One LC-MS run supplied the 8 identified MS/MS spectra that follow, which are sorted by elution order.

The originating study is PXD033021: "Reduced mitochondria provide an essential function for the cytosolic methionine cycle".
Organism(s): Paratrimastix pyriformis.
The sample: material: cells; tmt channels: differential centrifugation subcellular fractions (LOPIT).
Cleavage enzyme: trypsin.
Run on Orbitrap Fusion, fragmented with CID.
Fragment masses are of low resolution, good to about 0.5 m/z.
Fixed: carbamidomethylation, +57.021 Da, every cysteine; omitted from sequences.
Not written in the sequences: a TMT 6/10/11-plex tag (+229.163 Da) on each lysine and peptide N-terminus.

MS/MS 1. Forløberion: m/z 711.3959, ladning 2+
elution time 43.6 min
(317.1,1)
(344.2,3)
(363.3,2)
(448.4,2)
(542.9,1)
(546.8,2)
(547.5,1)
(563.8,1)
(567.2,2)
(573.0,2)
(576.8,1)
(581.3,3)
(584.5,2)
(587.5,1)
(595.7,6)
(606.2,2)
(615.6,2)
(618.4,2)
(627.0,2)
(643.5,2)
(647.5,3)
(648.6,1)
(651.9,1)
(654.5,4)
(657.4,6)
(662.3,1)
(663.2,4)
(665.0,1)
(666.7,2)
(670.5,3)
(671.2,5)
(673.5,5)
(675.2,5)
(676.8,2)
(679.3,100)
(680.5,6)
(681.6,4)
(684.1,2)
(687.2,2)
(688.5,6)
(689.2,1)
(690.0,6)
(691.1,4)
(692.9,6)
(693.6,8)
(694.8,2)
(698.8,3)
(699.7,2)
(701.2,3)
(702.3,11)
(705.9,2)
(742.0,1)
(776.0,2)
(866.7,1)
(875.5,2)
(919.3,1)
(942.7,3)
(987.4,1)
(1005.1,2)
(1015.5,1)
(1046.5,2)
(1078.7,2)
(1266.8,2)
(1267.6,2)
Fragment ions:
688.5 y4
344.2 b1 +N
670.5 y4-H2O
702.3 precursor-H2O^2+
Best candidate: NAM[Oxidation]ATPTNK
Estimated probability: 0.90
Modified residues: oxidation on M3
Elemental formula: C54[13C]8H106N14[15N]2O19S
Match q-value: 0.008

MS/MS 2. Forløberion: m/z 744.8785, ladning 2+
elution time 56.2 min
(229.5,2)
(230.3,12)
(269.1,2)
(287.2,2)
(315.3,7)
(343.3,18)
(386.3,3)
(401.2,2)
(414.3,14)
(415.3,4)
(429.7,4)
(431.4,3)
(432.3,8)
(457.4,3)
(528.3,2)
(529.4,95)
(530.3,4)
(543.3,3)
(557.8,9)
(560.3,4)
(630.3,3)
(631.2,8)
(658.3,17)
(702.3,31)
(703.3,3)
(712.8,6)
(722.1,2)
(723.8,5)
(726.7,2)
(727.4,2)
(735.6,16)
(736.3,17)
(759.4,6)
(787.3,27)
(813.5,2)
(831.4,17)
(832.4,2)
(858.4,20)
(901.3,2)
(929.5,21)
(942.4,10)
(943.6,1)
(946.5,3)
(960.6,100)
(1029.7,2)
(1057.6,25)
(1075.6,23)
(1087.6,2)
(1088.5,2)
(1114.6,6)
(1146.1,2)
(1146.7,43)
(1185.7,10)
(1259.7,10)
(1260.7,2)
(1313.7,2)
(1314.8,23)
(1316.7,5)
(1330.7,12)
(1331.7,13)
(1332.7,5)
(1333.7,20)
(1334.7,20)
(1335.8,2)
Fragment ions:
432.3 y4
560.3 y5 +Q
631.2 y6 +A
702.3 y7 +A
831.4 y8 +E
960.6 y9 +E
1075.6 y10 +D
1146.7 y11 +A
343.3 b1 +L
414.3 b2 +A
529.4 b3 +D
658.3 b4 +E
787.3 b5 +E
858.4 b6 +A
929.5 b7 +A
1057.6 b8 +Q
1114.6 b9 +G
1185.7 b10 +A
1314.8 b11 +E
543.3 y5-NH3
813.5 y8-H2O
942.4 y9-H2O
315.3 a1
386.3 a2
630.3 a4
759.4 a5
530.3 b3 isotope
703.3 y7 isotope
832.4 y8 isotope
943.6 y9-H2O isotope
Best candidate: LADEEAAQGAER
Estimated probability: 0.99
Modified residues: only the fixed ones
Elemental formula: C58[13C]4H102N17[15N]O24
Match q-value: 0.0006

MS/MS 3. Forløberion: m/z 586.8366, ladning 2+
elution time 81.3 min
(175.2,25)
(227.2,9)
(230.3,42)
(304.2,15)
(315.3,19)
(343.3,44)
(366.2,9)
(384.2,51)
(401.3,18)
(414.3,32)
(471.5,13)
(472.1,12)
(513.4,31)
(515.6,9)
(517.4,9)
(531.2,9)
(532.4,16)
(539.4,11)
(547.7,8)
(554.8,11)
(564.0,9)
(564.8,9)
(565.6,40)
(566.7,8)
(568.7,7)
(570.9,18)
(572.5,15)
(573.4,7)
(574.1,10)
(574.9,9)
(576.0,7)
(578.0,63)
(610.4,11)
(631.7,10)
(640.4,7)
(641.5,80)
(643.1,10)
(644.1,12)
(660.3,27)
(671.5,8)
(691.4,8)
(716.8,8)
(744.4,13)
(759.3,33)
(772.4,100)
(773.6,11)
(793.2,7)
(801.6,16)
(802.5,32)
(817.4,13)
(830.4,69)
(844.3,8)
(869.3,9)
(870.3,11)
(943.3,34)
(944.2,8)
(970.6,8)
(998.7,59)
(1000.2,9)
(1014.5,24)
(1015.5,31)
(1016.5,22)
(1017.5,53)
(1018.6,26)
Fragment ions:
175.2 y1 +R
304.2 y2 +E
401.3 y3 +P
532.4 y4 +M
660.3 y5 +Q
759.3 y6 +V
830.4 y7 +A
343.3 b1 +L
414.3 b2 +A
513.4 b3 +V
641.5 b4 +Q
772.4 b5 +M
998.7 b7 +PE
315.3 a1
970.6 a7
578.0 precursor-H2O^2+
773.6 b5 isotope
Best candidate: LAVQMPER
Estimated probability: 0.99
Modified residues: only the fixed ones
Elemental formula: C48[13C]4H90N13[15N]O14S
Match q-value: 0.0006

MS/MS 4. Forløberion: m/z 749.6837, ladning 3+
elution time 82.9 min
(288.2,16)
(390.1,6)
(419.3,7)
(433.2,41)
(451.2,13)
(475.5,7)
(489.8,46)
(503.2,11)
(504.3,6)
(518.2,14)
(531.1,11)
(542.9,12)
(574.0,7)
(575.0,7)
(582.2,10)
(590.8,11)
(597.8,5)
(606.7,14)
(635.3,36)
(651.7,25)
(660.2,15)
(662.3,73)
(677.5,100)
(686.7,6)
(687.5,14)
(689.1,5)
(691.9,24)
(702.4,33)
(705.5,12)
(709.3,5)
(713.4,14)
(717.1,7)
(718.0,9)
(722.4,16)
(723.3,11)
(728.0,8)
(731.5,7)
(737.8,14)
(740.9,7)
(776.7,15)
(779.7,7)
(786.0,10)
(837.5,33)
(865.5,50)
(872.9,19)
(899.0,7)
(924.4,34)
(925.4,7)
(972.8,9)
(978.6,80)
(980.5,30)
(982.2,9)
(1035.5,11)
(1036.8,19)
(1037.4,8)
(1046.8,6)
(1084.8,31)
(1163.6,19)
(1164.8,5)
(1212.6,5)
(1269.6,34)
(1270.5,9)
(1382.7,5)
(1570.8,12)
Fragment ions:
288.2 y2 +LR
451.2 y3 +Y
677.5 y5 +PE
837.5 y6 +C
419.3 y6^2+
924.4 y7 +S
542.9 y8^2+ +C
1212.6 y9 +Q
606.7 y9^2+
1269.6 y10 +G
635.3 y10^2+
1382.7 y11 +I
691.9 y11^2+
702.4 b4
865.5 b5 +Y
978.6 b6 +I
489.8 b6^2+
1035.5 b7 +G
1163.6 b8 +Q
662.3 b9^2+ +C
1570.8 b11 +SC
786.0 b11^2+
899.0 b13^2+ +PE
980.5 b14^2+ +Y
1037.4 b15^2+ +L
597.8 y9-H2O^2+
433.2 y3-H2O or b5^2+
925.4 y7 isotope
1164.8 b8 isotope
1270.5 y10 isotope
Best candidate: ESQQYIGQCSCPEYLR
Estimated probability: 0.99
Modified residues: only the fixed ones
Elemental formula: C92[13C]4H148N25[15N]O32S2
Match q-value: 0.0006

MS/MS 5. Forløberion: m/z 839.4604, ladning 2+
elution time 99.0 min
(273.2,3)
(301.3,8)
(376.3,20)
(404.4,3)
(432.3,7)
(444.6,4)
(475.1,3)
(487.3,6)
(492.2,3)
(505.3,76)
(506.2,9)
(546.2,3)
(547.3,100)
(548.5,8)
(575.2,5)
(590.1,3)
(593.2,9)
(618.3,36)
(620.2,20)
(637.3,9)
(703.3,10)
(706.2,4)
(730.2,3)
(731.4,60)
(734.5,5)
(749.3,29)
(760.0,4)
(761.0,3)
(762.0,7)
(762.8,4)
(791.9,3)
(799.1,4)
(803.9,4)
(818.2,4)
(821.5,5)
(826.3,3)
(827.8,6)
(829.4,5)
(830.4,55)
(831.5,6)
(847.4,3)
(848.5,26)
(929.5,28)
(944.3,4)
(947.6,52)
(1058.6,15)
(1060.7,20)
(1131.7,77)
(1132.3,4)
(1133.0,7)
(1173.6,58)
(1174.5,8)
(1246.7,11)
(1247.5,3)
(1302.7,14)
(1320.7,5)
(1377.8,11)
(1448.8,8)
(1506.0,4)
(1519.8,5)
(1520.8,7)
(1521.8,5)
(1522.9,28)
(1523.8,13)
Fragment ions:
376.3 y1 +K
505.3 y2 +E
620.2 y3 +D
749.3 y4 +E
848.5 y5 +V
947.6 y6 +V
1060.7 y7 +I
1131.7 y8 +A
1246.7 y9 +D
1377.8 y10 +M
301.3 b1 +A
432.3 b2 +M
547.3 b3 +D
618.3 b4 +A
731.4 b5 +I
929.5 b7 +VV
1058.6 b8 +E
1173.6 b9 +D
1302.7 b10 +E
487.3 y2-H2O
273.2 a1
404.4 a2
703.3 a5
506.2 y2 isotope
1174.5 b9 isotope
Best candidate: AMDAIVVEDEK
Estimated probability: 0.99
Modified residues: only the fixed ones
Elemental formula: C67[13C]8H126N14[15N]2O24S
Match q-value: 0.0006

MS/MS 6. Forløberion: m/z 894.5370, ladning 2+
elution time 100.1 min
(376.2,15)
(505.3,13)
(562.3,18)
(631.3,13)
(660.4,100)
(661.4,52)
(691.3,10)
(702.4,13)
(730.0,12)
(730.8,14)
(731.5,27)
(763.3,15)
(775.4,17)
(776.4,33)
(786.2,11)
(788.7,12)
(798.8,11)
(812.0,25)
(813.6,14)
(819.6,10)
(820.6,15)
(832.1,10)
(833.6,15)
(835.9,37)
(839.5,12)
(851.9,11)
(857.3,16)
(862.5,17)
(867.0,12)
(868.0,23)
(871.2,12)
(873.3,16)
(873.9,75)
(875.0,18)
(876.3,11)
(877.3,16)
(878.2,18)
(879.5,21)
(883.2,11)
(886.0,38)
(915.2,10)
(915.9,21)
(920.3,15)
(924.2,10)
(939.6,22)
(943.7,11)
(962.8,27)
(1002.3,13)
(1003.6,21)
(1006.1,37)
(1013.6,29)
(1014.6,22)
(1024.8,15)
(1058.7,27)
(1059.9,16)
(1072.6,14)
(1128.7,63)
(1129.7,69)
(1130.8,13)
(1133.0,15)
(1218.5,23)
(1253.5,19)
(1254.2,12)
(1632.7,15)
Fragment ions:
376.2 y1 +K
660.4 y4 +GVQ
775.4 y5 +D
1058.7 y8 +GLL
631.3 b5
1013.6 b9
1128.7 b10 +D
702.4 a6
661.4 y4 isotope
1014.6 b9 isotope
1059.9 y8 isotope
Best candidate: ATGTAVGLLDGVQK
Estimated probability: 0.90
Modified residues: only the fixed ones
Elemental formula: C73[13C]8H140N18[15N]2O24
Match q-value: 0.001

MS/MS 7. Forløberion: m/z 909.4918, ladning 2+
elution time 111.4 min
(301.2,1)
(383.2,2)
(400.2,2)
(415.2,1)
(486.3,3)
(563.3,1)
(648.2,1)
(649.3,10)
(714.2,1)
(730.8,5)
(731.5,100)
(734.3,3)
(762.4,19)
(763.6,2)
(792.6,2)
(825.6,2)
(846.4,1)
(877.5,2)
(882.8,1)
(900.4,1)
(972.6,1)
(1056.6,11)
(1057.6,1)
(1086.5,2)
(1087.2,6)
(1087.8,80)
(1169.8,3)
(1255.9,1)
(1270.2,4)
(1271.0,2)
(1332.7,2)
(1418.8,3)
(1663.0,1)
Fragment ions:
400.2 y4
563.3 y5 +Y
731.5 y7 +PA
1056.6 y10 +PLD
1169.8 y11 +L
730.8 y14^2+ +GAY
301.2 b1 +A
415.2 b3 +GG
486.3 b4 +A
649.3 b5 +Y
762.4 b6 +L
972.6 b8 +PL
1087.8 b9 +D
1418.8 b12 +PAY
734.3 a6
763.6 b6 isotope
1057.6 y10 isotope
Best candidate: AGGAYLPLDPAYPAGR
Estimated probability: 0.99
Modified residues: only the fixed ones
Elemental formula: C81[13C]4H129N20[15N]O23
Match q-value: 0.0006

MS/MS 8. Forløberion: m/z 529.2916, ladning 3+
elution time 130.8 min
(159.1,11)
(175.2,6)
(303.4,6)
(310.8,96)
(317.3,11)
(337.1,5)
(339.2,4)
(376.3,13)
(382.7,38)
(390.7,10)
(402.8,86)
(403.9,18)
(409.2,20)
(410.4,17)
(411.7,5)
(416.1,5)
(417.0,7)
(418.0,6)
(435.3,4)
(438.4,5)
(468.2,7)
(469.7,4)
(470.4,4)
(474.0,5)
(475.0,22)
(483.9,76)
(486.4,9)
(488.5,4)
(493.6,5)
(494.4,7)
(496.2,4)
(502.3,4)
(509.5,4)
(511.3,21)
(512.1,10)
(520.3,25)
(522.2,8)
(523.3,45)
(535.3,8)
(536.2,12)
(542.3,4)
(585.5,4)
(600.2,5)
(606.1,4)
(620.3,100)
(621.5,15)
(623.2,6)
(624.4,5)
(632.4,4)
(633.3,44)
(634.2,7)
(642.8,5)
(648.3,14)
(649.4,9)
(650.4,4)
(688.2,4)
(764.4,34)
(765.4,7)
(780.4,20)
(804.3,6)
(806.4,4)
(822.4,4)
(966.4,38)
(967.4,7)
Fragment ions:
376.3 y1 +K
523.3 y2 +F
620.3 y3 +P
310.8 y3^2+
806.4 y4 +W
486.4 b3 +AAN
633.3 b4 +F
317.3 b4^2+
780.4 b5 +M[Oxidation]
390.7 b5^2+
966.4 b6 +W
483.9 b6^2+
159.1 Imm-W
621.5 y3 isotope
634.2 b4 isotope
967.4 b6 isotope
Best candidate: AANFM[Oxidation]WPFK
Estimated probability: 0.98
Modified residues: oxidation on M5
Elemental formula: C71[13C]8H114N14[15N]2O16S
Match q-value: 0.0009